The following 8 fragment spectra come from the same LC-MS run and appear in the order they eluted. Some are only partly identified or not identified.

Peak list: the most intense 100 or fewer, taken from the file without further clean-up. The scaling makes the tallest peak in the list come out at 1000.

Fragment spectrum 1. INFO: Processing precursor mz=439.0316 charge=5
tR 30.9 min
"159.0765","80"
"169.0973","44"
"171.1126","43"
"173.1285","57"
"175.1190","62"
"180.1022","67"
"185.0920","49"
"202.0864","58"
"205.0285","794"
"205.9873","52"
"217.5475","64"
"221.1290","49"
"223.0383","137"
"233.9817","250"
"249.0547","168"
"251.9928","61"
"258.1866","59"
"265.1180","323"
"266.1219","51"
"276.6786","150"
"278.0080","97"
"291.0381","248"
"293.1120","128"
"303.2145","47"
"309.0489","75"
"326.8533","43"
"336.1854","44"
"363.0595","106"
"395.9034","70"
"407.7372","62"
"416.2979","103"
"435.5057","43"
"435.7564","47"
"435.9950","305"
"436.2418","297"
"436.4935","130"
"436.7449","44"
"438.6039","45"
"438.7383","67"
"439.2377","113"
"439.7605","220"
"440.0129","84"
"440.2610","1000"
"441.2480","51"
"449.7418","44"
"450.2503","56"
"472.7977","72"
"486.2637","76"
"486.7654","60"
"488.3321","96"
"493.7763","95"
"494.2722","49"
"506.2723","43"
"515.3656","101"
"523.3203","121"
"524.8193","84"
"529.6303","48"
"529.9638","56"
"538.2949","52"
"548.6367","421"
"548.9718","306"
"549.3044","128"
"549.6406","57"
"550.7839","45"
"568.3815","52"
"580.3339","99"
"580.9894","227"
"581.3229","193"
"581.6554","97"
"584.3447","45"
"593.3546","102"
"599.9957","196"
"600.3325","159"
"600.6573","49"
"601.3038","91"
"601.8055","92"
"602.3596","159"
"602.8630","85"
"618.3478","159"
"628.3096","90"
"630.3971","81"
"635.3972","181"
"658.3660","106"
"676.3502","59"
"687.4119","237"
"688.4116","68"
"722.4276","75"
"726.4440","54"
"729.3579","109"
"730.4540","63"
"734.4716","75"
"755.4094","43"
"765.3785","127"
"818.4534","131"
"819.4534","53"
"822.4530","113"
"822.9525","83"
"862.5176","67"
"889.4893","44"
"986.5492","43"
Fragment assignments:
258.1866,y4++
265.1180,a2
266.1219,a2 iso1
293.1120,b2
303.2145,y2
416.2979,y3
436.2418,y8-H2O++
436.7449,y8-H2O++ iso1
493.7763,y9++
515.3656,y4
529.6303,y15+++
529.9638,y15+++ iso1
548.6367,y16+++
548.9718,y16+++ iso1
549.3044,y16+++ iso2
549.6406,y16+++ iso3
580.9894,y17+++
581.3229,y17+++ iso1
581.6554,y17+++ iso2
599.9957,y18+++
600.3325,y18+++ iso1
630.3971,y5
687.4119,y6
688.4116,y6 iso1
818.4534,y7
819.4534,y7 iso1
822.4530,y16++
822.9525,y16++ iso1
889.4893,y8
986.5492,y9
Assignment: YETGPGGTSR[+14.0157]GKPAMGDVLRK (0.60); alternatively YETGPGGTSRGK[+14.0157]PAMGDVLRK (0.20)
Localization is not certain.

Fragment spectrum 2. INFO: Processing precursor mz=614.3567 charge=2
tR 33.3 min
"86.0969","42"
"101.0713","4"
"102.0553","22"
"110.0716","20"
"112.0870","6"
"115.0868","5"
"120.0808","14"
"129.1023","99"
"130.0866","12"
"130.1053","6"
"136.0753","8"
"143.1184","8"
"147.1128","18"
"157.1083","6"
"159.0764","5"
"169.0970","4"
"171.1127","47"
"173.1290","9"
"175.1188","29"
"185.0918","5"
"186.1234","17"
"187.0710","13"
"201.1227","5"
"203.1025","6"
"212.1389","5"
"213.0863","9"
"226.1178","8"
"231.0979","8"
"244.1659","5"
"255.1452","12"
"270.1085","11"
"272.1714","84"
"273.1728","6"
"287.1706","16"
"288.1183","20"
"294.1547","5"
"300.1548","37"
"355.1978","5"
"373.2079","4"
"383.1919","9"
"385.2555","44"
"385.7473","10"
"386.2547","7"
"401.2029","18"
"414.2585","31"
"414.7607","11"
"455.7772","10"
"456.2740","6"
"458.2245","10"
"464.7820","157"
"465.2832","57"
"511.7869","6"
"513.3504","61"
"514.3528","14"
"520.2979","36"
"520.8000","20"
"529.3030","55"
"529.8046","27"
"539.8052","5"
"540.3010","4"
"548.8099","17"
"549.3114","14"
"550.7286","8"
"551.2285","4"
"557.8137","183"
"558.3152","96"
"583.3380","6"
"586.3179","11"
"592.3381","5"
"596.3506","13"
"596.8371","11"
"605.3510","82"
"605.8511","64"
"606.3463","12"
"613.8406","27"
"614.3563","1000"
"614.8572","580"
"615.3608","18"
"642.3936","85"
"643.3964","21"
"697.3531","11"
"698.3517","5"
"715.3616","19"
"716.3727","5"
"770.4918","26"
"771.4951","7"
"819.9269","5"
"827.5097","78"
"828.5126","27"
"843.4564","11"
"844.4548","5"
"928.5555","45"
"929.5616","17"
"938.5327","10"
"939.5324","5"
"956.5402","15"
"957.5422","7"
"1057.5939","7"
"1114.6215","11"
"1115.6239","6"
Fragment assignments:
86.0969,Imm-L/I
102.0553,Imm-E
112.0870,Imm-R-NH3
157.1083,y1-H2O
159.0764,b2
175.1188,y1
255.1452,y2-NH3
270.1085,b3-H2O
272.1714,y2
273.1728,y2 iso1
288.1183,b3
373.2079,a4
383.1919,b4-H2O
385.2555,y3
401.2029,b4
414.2585,y7++
414.7607,y7++ iso1
513.3504,y4
514.3528,y4 iso1
605.3510,p-H2O++
605.8511,p-H2O++ iso1
614.3563,p++
614.8572,p++ iso1
615.3608,p++ iso2
697.3531,b7-H2O
698.3517,b7-H2O iso1
715.3616,b7
827.5097,y7
828.5126,y7 iso1
843.4564,b8
844.4548,b8 iso1
938.5327,b9-H2O
939.5324,b9-H2O iso1
956.5402,b9
957.5422,b9 iso1
Assignment: SAELLNSKLPR (0.99)
Termini: one end was not made by the enzyme

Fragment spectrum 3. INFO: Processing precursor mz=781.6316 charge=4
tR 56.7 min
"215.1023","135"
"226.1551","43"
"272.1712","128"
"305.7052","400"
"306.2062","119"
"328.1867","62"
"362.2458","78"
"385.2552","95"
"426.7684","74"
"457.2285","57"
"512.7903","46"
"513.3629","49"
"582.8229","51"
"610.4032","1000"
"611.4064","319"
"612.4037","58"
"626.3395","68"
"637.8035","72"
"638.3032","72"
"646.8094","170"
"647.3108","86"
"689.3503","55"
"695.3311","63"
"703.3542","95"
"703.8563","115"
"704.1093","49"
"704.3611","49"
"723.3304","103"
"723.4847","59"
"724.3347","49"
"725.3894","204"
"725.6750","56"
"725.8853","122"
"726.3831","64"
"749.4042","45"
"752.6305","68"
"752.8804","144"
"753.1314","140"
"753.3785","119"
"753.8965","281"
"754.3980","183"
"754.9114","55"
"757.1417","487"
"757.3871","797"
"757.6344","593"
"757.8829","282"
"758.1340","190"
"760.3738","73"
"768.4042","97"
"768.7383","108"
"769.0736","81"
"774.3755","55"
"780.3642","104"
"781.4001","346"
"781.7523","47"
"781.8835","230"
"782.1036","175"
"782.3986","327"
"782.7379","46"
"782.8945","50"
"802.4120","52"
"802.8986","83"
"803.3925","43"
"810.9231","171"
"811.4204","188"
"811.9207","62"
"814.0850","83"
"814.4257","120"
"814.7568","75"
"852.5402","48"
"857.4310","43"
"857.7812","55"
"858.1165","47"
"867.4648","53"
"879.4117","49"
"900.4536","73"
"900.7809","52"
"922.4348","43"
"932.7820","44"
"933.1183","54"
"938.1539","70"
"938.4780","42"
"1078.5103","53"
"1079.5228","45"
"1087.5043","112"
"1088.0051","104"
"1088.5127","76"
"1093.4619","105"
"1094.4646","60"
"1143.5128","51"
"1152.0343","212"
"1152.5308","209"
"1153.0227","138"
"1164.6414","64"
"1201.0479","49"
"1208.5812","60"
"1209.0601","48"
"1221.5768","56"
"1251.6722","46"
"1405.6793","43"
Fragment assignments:
215.1023,b2
226.1551,int(PK)
272.1712,y2
305.7052,y5++
306.2062,y5++ iso1
328.1867,b3
362.2458,y6++
385.2552,y3
426.7684,y7++
457.2285,b4
512.7903,y9++
582.8229,y11-H3PO4++
610.4032,y5
611.4064,y5 iso1
626.3395,y12-H3PO4++
637.8035,b12-H2O++
638.3032,b12-NH3++
646.8094,b12++
647.3108,b12++ iso1
695.3311,a6
703.3542,b13++
703.8563,b13++ iso1
704.3611,b13++ iso2
723.3304,b6
723.4847,y6
724.3347,b6 iso1
725.3894,y14-H3PO4++
725.8853,y14-H3PO4++ iso1
726.3831,y14-H3PO4++ iso2
753.8965,y15-H3PO4++
754.3980,y15-H3PO4++ iso1
757.1417,p-H3PO4++++
757.3871,p-H3PO4++++ iso1
757.6344,p-H3PO4++++ iso2
757.8829,p-H3PO4++++ iso3
760.3738,b14++
774.3755,y14++
802.8986,y15++
810.9231,y16-H3PO4++
811.4204,y16-H3PO4++ iso1
811.9207,y16-H3PO4++ iso2
852.5402,y7
867.4648,y17-H3PO4++
879.4117,b17-NH3++
922.4348,b18-H2O++
932.7820,y26+++
933.1183,y26+++ iso1
1087.5043,b22-H3PO4++
1088.0051,b22-H3PO4++ iso1
1088.5127,b22-H3PO4++ iso2
1093.4619,b10
1094.4646,b10 iso1
1152.0343,b23-H3PO4++
1152.5308,b23-H3PO4++ iso1
1153.0227,b23-H3PO4++ iso2
1164.6414,y11-H3PO4
1208.5812,b24-H3PO4++
1221.5768,b11
1251.6722,y12-H3PO4
1405.6793,b13
Assignment: DVIEEHGPSEKAINGPTSAS[+79.9663]GDEIPKLPR (0.90); alternatively DVIEEHGPSEKAINGPTS[+79.9663]ASGDEIPKLPR (0.05)
Localization is not certain.

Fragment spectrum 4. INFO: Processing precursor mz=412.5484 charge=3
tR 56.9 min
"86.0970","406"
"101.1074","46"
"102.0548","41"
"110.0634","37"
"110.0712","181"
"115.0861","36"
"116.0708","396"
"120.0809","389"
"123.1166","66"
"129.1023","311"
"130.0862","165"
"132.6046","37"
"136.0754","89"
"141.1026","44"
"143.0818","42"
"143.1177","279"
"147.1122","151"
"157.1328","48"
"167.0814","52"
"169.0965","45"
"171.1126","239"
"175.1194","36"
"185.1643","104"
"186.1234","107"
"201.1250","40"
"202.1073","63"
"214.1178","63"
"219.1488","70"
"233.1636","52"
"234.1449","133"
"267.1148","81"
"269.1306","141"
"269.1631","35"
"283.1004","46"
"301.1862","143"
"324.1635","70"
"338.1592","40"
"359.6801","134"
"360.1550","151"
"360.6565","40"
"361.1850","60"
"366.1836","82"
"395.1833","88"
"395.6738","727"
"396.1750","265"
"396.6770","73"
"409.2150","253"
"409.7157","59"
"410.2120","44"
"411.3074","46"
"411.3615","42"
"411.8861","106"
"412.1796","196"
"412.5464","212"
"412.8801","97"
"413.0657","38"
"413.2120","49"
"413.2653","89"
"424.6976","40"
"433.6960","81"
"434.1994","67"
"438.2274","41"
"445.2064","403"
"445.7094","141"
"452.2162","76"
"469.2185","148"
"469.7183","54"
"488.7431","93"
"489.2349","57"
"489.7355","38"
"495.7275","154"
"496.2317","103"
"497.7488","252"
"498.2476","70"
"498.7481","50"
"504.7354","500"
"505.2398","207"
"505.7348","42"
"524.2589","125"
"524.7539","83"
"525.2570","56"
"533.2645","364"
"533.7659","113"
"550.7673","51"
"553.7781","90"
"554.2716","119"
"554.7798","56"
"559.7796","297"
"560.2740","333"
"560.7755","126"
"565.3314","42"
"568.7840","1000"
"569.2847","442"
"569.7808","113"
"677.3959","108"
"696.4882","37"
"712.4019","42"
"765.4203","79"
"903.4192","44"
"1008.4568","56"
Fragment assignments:
86.0970,Imm-L/I
101.1074,Imm-K
129.1023,y1-H2O
130.0862,y1-NH3
143.1177,a2
147.1122,y1
171.1126,b2
234.1449,y2
412.5464,p+++
412.8801,p+++ iso1
413.2120,p+++ iso2
488.7431,y9-H2O++
489.2349,y9-NH3++
489.7355,y9-NH3++ iso1
497.7488,y9++
498.2476,y9++ iso1
498.7481,y9++ iso2
524.2589,y10-H2O++
524.7539,y10-NH3++
525.2570,y10-NH3++ iso1
533.2645,y10++
533.7659,y10++ iso1
559.7796,y11-H2O++
560.2740,y11-NH3++
560.7755,y11-NH3++ iso1
568.7840,y11++
569.2847,y11++ iso1
Assignment: VAAPAVLNDISK and a calcium ion in place of two protons (+37.947 Da), position not fixed by the fragments (0.40)

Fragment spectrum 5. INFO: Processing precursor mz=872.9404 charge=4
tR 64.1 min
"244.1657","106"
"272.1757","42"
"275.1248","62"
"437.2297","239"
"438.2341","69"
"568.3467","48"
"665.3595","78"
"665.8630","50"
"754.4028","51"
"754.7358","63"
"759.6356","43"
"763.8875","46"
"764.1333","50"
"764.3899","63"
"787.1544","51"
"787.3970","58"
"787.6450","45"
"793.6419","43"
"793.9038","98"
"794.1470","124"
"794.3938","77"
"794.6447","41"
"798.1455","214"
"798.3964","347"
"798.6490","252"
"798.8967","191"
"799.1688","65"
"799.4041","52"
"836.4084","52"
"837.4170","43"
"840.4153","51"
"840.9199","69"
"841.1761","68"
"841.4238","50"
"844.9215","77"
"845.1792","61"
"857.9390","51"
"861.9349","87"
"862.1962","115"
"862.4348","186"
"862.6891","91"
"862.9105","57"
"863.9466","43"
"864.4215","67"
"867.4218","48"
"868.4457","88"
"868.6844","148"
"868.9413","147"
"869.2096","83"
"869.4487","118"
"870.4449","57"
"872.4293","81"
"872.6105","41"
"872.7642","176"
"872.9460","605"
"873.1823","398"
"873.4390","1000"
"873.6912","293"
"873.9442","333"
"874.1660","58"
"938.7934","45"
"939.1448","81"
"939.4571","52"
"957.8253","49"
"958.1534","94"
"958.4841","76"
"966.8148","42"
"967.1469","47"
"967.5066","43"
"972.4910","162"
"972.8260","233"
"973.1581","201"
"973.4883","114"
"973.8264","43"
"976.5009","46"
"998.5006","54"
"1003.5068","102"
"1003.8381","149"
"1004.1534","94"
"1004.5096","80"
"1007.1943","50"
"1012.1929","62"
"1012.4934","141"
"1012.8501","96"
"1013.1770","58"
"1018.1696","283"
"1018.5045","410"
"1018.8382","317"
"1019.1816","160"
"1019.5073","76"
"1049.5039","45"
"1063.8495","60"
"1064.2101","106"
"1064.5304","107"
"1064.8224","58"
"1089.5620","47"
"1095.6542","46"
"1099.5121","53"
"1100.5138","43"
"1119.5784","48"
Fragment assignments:
244.1657,y2
272.1757,a2
437.2297,b3
438.2341,b3 iso1
568.3467,y5
754.4028,y20+++
754.7358,y20+++ iso1
763.8875,y26++++
764.1333,y26++++ iso1
764.3899,y26++++ iso2
798.1455,y27++++
798.3964,y14++
798.8967,y14++ iso1
799.4041,y14++ iso2
836.4084,b20+++
868.4457,p-H2O++++
868.6844,p-NH3++++
868.9413,p-NH3++++ iso1
872.9460,p++++
938.7934,y24+++
972.4910,y25+++
972.8260,y25+++ iso1
973.1581,y25+++ iso2
973.4883,y25+++ iso3
1018.1696,y26+++
1018.5045,y26+++ iso1
1018.8382,y26+++ iso2
1019.1816,y26+++ iso3
1063.8495,y27+++
1095.6542,y10
1099.5121,b8
1100.5138,b8 iso1
Assignment: IWHHTFYNELRVAPEEHPVLLTEAPLNPK with a calcium ion in place of two protons (+37.947 Da); the site is not settled (0.90)

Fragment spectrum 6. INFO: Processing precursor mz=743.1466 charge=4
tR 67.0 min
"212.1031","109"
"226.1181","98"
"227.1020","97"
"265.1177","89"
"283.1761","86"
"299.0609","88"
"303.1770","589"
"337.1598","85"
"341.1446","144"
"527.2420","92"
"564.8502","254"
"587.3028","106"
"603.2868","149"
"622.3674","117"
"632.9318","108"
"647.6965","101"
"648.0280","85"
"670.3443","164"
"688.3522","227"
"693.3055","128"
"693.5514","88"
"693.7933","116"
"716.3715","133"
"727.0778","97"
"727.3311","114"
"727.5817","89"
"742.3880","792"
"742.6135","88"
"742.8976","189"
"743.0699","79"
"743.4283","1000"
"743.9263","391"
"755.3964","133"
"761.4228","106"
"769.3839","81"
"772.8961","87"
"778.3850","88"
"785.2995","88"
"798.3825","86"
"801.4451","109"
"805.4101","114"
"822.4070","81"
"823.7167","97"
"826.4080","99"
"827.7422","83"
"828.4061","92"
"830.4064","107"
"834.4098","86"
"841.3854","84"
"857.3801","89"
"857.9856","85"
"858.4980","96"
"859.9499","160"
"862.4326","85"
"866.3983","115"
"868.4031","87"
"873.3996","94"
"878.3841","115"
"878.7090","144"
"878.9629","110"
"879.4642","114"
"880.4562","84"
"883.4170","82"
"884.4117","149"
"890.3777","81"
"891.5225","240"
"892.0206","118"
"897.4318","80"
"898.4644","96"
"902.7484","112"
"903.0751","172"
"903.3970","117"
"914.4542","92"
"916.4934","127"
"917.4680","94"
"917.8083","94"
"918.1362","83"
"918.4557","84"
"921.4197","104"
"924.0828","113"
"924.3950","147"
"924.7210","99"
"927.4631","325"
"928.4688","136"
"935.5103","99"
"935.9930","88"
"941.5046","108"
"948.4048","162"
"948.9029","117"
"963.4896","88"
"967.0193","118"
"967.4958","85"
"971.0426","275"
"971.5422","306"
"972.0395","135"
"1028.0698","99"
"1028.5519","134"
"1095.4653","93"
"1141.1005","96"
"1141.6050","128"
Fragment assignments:
587.3028,b6
647.6965,y16+++
648.0280,y16+++ iso1
670.3443,b7-H2O
688.3522,b7
742.8976,p++++
801.4451,y13++
805.4101,b15++
857.9856,y14++
898.4644,b24+++
914.4542,b9
941.5046,b25+++
971.0426,y16++
971.5422,y16++ iso1
972.0395,y16++ iso2
1028.0698,y17++
1141.1005,y19++
1141.6050,y19++ iso1
Assignment: HHLGAATPENPEIELLRLELAEMKEK selected as M+1 (0.55)

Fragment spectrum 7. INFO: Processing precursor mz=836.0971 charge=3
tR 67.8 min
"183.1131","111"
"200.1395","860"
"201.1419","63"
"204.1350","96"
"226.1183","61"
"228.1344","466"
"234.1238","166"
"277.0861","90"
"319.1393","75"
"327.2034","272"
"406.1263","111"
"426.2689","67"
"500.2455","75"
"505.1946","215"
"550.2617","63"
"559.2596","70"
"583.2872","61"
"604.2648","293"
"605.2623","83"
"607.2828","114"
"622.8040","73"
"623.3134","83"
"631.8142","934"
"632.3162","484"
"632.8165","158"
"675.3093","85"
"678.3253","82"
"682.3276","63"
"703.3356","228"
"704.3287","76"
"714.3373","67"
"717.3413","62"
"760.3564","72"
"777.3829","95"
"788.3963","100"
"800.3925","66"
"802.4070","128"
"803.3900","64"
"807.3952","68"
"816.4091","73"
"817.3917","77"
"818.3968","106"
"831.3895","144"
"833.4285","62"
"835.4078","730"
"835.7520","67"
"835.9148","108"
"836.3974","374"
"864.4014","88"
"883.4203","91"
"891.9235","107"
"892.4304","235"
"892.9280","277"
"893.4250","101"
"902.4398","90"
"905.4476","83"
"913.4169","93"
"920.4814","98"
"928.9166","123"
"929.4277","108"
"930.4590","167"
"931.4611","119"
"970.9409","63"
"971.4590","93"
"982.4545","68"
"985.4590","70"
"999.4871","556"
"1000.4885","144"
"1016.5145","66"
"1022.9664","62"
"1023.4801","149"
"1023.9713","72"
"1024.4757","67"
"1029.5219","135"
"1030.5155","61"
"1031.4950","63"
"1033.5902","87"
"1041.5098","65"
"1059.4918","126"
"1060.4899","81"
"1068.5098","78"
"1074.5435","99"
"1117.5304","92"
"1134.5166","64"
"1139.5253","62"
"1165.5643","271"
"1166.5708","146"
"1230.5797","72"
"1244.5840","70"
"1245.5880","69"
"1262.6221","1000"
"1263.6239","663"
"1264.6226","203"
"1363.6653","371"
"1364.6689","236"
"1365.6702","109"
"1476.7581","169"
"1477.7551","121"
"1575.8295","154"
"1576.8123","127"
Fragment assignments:
200.1395,a2
201.1419,a2 iso1
204.1350,y2
228.1344,b2
277.0861,int(M[+15.9949]E)
327.2034,b3
406.1263,int(M[+15.9949]EE)
426.2689,b4
505.1946,int(VM[+15.9949]EE)
583.2872,y10++
622.8040,y11-H2O++
631.8142,y11++
632.3162,y11++ iso1
632.8165,y11++ iso2
678.3253,y6
682.3276,y12++
760.3564,y7-NH3
777.3829,y7
803.3900,a7
831.3895,b7
905.4476,y8
913.4169,b8-NH3
930.4590,b8
931.4611,b8 iso1
1029.5219,b9
1031.4950,y18-H2O++
1068.5098,y9
1165.5643,y10
1166.5708,y10 iso1
1244.5840,y11-H2O
1245.5880,y11-H2O iso1
1262.6221,y11
1263.6239,y11 iso1
1264.6226,y11 iso2
1363.6653,y12
1364.6689,y12 iso1
1365.6702,y12 iso2
1476.7581,y13
1477.7551,y13 iso1
1575.8295,y14
Assignment: NIVVM[+15.9949]EEVVITPPYQVENCKGK selected as M+1 (0.99)

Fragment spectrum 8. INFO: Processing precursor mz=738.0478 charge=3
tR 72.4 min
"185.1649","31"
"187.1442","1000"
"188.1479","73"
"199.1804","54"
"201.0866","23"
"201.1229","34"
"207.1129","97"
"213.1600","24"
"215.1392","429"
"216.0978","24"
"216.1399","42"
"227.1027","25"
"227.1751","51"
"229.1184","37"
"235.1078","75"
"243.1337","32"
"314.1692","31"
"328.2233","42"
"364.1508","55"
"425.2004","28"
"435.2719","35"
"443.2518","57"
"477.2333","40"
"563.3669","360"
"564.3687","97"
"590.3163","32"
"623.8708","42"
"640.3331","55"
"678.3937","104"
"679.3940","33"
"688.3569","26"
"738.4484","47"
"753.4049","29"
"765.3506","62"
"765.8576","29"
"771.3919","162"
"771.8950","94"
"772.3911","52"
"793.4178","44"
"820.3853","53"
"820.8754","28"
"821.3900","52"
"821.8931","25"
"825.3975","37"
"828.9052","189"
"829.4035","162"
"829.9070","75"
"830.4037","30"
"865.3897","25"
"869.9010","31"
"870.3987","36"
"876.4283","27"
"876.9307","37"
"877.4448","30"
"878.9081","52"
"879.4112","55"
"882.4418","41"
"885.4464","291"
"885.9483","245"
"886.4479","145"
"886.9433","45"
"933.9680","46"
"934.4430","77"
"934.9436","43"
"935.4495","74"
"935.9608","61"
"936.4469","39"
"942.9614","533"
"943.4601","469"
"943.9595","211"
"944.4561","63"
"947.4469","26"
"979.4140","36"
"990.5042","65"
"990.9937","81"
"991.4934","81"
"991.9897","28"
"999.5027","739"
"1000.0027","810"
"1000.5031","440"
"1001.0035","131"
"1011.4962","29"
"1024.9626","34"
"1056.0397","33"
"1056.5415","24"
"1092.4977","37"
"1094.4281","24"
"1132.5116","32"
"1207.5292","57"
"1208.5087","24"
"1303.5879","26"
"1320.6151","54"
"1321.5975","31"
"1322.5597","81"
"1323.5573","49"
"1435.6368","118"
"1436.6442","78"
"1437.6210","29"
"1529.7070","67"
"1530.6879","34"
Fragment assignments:
187.1442,a2
188.1479,a2 iso1
199.1804,int(LL-CO)
201.1229,int(LD-CO)
215.1392,b2
216.0978,int(NT)
216.1399,b2 iso1
227.1751,int(LL)
229.1184,int(LD)
328.2233,b3
443.2518,b4
563.3669,y4
564.3687,y4 iso1
678.3937,y5
679.3940,y5 iso1
771.3919,y12++
771.8950,y12++ iso1
772.3911,y12++ iso2
793.4178,y6
820.3853,y13-NH3++
828.9052,y13++
829.4035,y13++ iso1
829.9070,y13++ iso2
830.4037,y13++ iso3
876.9307,y14-NH3++
885.4464,y14++
885.9483,y14++ iso1
886.4479,y14++ iso2
886.9433,y14++ iso3
934.4430,y15-NH3++
934.9436,y15-NH3++ iso1
935.4495,y15-NH3++ iso2
942.9614,y15++
943.4601,y15++ iso1
943.9595,y15++ iso2
944.4561,y15++ iso3
990.5042,y16-H2O++
990.9937,y16-NH3++
991.4934,y16-NH3++ iso1
991.9897,y16-NH3++ iso2
999.5027,y16++
1000.0027,y16++ iso1
1000.5031,y16++ iso2
1001.0035,y16++ iso3
1056.0397,y17++
1056.5415,y17++ iso1
Assignment: TLLDIDNTRM[+31.9898]TLDDFRIK (0.85)

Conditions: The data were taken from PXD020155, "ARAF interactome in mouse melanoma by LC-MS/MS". Organism: Mus musculus. Recorded for this sample: strain: NRAS-mutated mouse melanoma cells; material: cultured melanoma cells; medium: HAM F-12 with 10% fetal bovine serum; extract: anti-ARAF immunoprecipitation, on-bead tryptic digest. Protein digestion was performed with trypsin. MS/MS on Q Exactive HF-X, fragmentation by HCD.